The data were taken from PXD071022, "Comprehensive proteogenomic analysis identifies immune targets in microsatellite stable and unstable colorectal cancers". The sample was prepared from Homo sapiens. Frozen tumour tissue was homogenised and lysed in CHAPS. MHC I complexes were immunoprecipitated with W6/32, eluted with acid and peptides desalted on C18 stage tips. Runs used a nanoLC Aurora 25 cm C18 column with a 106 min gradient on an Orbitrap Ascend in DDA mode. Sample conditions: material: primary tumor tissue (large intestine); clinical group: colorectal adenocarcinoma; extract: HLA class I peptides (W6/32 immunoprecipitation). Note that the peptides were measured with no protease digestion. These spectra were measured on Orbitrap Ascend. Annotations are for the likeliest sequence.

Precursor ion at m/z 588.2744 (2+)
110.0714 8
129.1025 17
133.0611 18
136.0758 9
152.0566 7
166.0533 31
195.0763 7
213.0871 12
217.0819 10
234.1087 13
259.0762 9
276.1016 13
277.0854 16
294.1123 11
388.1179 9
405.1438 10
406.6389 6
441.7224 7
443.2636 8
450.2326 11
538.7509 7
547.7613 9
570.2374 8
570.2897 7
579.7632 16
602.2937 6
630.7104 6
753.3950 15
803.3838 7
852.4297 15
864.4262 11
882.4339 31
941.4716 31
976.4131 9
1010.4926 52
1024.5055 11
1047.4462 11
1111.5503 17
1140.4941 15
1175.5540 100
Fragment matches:
166.0533,y1 +M(ox)
294.1123,y2 +Q
976.4131,y7
1047.4462,y8 +A
443.2636,b4
753.3950,b6 +FY
882.4339,b7 +E
441.7224,b7(2+)
1010.4926,b8 +Q
276.1016,y2-18
277.0854,y2-17
405.1438,y3-18
864.4262,b7-18
579.7632,precursor-17(2+)
136.0758,imm(Y)
Best candidate: KAKDFYEQM(ox) [0.99]
Calculated monoisotopic mass: 1174.5329 Da
Precursor mass error: +1.2 ppm
Intensity explained: 41%
Protein: Jerky protein homolog (JRK, O75564)
Taxon: Homo sapiens
Precursor neutral mass: 1174.534 Da